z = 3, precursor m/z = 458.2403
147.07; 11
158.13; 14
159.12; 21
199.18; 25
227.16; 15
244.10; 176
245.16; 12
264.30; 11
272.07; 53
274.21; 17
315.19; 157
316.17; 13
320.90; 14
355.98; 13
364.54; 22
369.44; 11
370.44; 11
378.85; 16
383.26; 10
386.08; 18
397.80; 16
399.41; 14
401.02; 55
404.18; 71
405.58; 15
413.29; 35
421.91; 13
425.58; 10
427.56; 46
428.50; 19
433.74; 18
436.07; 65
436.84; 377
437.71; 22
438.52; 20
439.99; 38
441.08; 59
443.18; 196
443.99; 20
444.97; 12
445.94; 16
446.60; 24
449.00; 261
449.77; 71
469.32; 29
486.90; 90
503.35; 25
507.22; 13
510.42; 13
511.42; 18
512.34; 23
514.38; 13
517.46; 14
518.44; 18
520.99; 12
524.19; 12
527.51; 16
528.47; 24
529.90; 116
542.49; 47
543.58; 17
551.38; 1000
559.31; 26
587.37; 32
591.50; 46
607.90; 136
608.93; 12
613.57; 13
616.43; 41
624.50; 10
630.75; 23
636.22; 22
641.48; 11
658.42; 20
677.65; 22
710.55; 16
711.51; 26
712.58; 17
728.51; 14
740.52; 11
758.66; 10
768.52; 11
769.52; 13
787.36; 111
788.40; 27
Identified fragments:
- y3 +PAK, 315.19
- y8²⁺, 436.84
- y9²⁺ +V, 486.90
- y10²⁺ +E, 551.38
- y11²⁺ +I, 607.90
- b1 +(+57.02)-T, 159.12
- b2 +I, 272.07
- b5 +EVS, 587.37
- b6 +A, 658.42
- b7 +E, 787.36
- b9²⁺ +RD, 529.90
- a2, 244.10
- b7 M+1, 788.40
Possible peptides: {"(+57.02)-TIEVSAERDPAK": 0.85}
Mass error: -0.2 ppm; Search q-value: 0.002; Protein match: Glyceraldehyde-3-phosphate dehydrogenase 1 (gapA, P09124); Position in protein: 71-82; Taxon: Bacillus subtilis; Stretches of unproven order: R8-D9, P10-K12

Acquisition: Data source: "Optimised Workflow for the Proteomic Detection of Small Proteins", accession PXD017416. In terms of species, the sample is from Bacillus subtilis subsp. subtilis str. 168. Conditions of this sample: strain: 168 trp+; material: cells; extract: Lys-C digest; method: LTQ Orbitrap Elite, CID. The experiment used CID for fragmentation. The fragment scans are low resolution (about ±0.5 m/z).